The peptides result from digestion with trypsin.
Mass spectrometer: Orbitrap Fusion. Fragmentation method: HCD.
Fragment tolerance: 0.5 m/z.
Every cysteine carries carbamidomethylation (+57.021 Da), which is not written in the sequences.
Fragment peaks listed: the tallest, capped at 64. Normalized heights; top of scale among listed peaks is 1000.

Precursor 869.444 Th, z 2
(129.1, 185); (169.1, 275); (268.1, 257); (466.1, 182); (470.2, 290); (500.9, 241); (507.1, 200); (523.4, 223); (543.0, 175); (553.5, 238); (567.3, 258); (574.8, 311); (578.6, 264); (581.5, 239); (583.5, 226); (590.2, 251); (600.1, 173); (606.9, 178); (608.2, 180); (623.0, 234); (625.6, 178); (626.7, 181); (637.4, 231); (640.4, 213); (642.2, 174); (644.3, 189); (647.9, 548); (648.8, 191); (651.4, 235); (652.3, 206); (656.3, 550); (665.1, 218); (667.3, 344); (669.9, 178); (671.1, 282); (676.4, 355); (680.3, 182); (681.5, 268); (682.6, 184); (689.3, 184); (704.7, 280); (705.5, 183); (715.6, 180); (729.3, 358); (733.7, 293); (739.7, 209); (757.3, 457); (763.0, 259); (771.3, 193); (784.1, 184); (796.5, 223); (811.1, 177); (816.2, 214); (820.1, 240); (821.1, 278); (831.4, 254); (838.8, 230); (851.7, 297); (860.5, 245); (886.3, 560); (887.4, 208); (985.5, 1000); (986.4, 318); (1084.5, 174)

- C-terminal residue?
  R (arginine).

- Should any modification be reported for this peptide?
  No modifications to list.

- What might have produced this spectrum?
  LSADGPLVVETGEHTGR 0.99

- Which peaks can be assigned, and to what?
  470.2	y4
543.0	y10(2+)
647.9	y12(2+)
656.3	y6
667.3	y13-H2O(2+)
676.4	y13(2+)
757.3	y7
860.5	precursor-H2O(2+)
886.3	y8
887.4	y8 iso1
985.5	y9
986.4	y9 iso1
1084.5	y10

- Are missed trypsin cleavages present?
  No missed cleavages.